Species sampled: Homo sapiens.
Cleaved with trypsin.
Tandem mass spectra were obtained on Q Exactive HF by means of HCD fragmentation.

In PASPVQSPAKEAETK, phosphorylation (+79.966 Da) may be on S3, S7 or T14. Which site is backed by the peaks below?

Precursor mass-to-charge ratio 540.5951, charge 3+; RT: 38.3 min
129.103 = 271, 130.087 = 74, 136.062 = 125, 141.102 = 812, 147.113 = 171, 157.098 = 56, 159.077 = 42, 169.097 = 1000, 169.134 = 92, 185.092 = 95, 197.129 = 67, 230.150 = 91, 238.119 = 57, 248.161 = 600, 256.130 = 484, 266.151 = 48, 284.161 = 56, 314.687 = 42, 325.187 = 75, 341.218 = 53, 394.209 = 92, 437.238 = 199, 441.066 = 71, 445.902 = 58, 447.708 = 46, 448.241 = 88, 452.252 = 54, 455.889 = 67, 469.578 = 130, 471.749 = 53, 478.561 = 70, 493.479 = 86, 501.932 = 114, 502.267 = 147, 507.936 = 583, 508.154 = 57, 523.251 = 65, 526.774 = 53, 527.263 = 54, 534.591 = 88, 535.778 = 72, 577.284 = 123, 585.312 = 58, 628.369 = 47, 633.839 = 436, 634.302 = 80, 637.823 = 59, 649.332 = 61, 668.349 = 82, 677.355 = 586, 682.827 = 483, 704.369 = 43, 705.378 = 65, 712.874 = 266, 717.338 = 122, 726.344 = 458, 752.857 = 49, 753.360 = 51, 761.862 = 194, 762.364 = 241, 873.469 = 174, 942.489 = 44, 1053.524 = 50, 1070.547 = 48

When tested against b3 at 256.130, y11++ at 634.302 and y12++ at 682.827, the placement at S7 holds and the placement at S3 does not. Judged by y2 at 248.161, y8++ at 437.238 and y8 at 873.469, the fit is to S7 and not to T14. The site turns out to be S7: PASPVQS[+79.9663]PAKEAETK.

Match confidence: 0.99
Peaks accounted for: {"y1": 147.113, "y2": 248.161, "y4": 448.241, "y5": 577.284, "y6": 705.378, "y8": 873.469, "y8++": 437.238, "y11++": 634.302, "y12++": 682.827, "y13++": 726.344, "y14++": 761.862, "b2": 169.097, "b3": 256.130, "b5": 452.252, "y1-H2O": 129.103, "y1-NH3": 130.087, "y2-H2O": 230.150, "y9-H3PO4": 942.489, "y9-H3PO4++": 471.749, "y10-H3PO4": 1070.547, "y10-H3PO4++": 535.778, "y11-H3PO4++": 585.312, "y12-H3PO4++": 633.839, "y13-H3PO4++": 677.355, "y13-H2O++": 717.338, "y14-H3PO4++": 712.874, "y14-H2O++": 752.857, "b3-H2O": 238.119, "b7-H3PO4": 649.332, "b13-H3PO4++": 637.823, "a2": 141.102, "p-H3PO4+++": 507.936, "p-H2O+++": 534.591, "int(SP-CO)": 157.098, "int(AS)": 159.077, "int(PV-CO)": 169.134, "int(SP)": 185.092, "int(PV)": 197.129, "int(SPV-H2O)": 266.151, "int(SPV)": 284.161, "int(PVQ)": 325.187, "y14-H2O++ isotope": 753.360, "y14++ isotope": 762.364}